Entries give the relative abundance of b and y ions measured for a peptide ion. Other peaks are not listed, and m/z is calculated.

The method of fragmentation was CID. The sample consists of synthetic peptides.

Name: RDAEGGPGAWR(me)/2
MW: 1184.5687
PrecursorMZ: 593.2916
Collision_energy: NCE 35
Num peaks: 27
189.135 220 y1+
272.135 340 b2+
300.666 50 y5++
329.177 10 y6++
342.159 10 b7++
343.172 80 b3+
357.688 20 y7++
370.670 40 b8++
375.214 50 y2+
406.188 40 b9++
446.251 50 y3+
472.215 609 b4+
499.228 60 b10++
503.272 40 y4+
515.241 30 y10++
529.237 150 b5+
586.258 200 b6+
600.325 120 y5+
657.347 140 y6+
683.311 40 b7+
714.368 999 y7+
740.332 160 b8+
811.369 739 b9+
843.411 150 y8+
914.448 659 y9+
997.449 829 b10+
1029.475 290 y10+

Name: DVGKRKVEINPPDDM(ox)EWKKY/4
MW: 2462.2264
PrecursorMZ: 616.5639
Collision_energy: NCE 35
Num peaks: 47
182.081 55 y1+
215.103 28 b2+
310.176 194 y2+
312.679 83 y4++
392.245 55 b7++
400.219 28 b4+
438.271 83 y3+
442.201 139 y10+++
445.258 55 b12+++
450.718 416 y6++
456.767 194 b8++
508.231 666 y7++
513.309 444 b9++
517.910 55 y12+++
521.942 166 b14+++
556.320 83 b5+
560.924 28 y13+++
565.745 28 y8++
570.330 888 b10++
593.947 55 y14+++
624.350 111 y4+
662.798 971 y10++
667.383 194 b12++
675.995 83 b17+++
684.415 83 b6+
688.679 111 y16+++
718.693 111 b18+++
719.819 278 y11++
724.896 999 b13++
731.377 111 y17+++
750.384 916 y18+++
753.393 111 y5+
761.391 777 b19+++
776.361 139 y12++
782.410 888 b14++
783.484 222 b7+
840.882 83 y13++
855.928 83 b15++
900.428 28 y6+
912.526 83 b8+
920.449 222 b16++
1013.489 194 b17++
1015.455 83 y7+
1025.610 55 b9+
1077.536 55 b18++
1139.653 111 b10+
1227.535 55 y9+

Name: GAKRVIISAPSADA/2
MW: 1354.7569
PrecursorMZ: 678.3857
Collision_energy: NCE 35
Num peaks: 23
276.119 20 y3+
363.151 20 y4+
413.262 20 b4+
448.787 20 b9++
460.204 719 y5+
497.314 90 b10++
512.330 40 b5+
531.241 180 y6+
540.830 70 b11++
550.309 10 y11++
576.348 150 b12++
614.356 50 y12++
618.273 130 y7+
625.414 310 b6+
633.862 889 b13++
731.357 80 y8+
738.498 509 b7+
825.531 120 b8+
844.441 10 y9+
896.568 999 b9+
1080.652 10 b11+
1099.611 20 y11+
1151.690 20 b12+

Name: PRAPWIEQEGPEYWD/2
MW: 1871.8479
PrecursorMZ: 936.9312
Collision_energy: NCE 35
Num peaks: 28
320.124 40 y2+
325.198 50 b3+
422.251 20 b4+
483.187 60 y3+
582.793 20 b10++
608.330 200 b5+
612.230 10 y4+
631.320 40 b11++
695.841 150 b12++
709.283 190 y5+
721.414 519 b6+
766.304 300 y6+
777.373 719 b13++
850.457 470 b7+
870.412 999 b14++
888.405 90 y14++
895.347 140 y7+
978.516 270 b8+
1023.405 130 y8+
1107.558 679 b9+
1152.448 110 y9+
1164.580 300 b10+
1261.632 20 b11+
1265.532 60 y10+
1390.675 260 b12+
1548.664 70 y12+
1553.738 170 b13+
1619.701 80 y13+

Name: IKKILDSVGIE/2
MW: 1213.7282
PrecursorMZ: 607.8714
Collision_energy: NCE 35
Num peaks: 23
242.186 90 b2+
261.145 40 y2+
318.166 70 y3+
370.281 70 b3+
417.234 40 y4+
449.292 40 b8++
477.803 130 b9++
483.365 200 b4+
487.282 20 y9++
504.266 130 y5+
534.345 999 b10++
551.329 130 y10++
596.449 210 b5+
619.293 50 y6+
711.476 330 b6+
732.377 110 y7+
798.508 60 b7+
845.461 70 y8+
897.577 310 b8+
954.598 220 b9+
973.556 240 y9+
1067.682 130 b10+
1101.651 10 y10+

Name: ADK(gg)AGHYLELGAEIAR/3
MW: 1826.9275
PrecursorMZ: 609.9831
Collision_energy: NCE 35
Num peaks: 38
175.119 20 y1+
187.071 20 b2+
215.108 20 b3++
244.645 20 y4++
246.156 50 y2+
280.164 20 y5++
308.674 10 y6++
359.240 240 y3+
365.216 110 y7++
429.209 190 b3+
429.738 50 y8++
485.741 500 b8++
488.283 430 y4+
500.246 110 b4+
550.262 999 b9++
557.268 50 b5+
559.320 450 y5+
567.811 60 y10++
616.341 989 y6+
635.315 360 b11++
636.341 360 y11++
664.852 150 y12++
670.833 310 b12++
694.327 90 b6+
700.370 140 y13++
729.425 500 y7+
735.355 260 b13++
791.897 160 b14++
821.439 200 y14++
827.415 70 b15++
857.390 70 b7+
858.468 320 y8+
878.952 10 y15++
970.474 80 b8+
971.552 110 y9+
1099.517 90 b9+
1134.615 10 y10+
1212.601 10 b10+

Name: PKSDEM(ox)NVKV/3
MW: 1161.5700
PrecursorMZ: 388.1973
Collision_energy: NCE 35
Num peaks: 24
118.086 143 y1+
214.611 342 b4++
226.155 171 b2+
230.150 57 y4++
246.181 400 y2+
279.132 86 b5++
303.668 200 y5++
313.187 86 b3+
345.250 257 y3+
352.650 371 b6++
368.189 228 y6++
409.671 228 b7++
425.702 57 y7++
428.214 457 b4+
459.293 999 y4+
469.218 114 y8++
523.253 799 b9++
533.266 657 y9++
557.257 143 b5+
606.328 143 y5+
704.292 57 b6+
735.371 57 y6+
818.335 57 b7+
917.403 428 b8+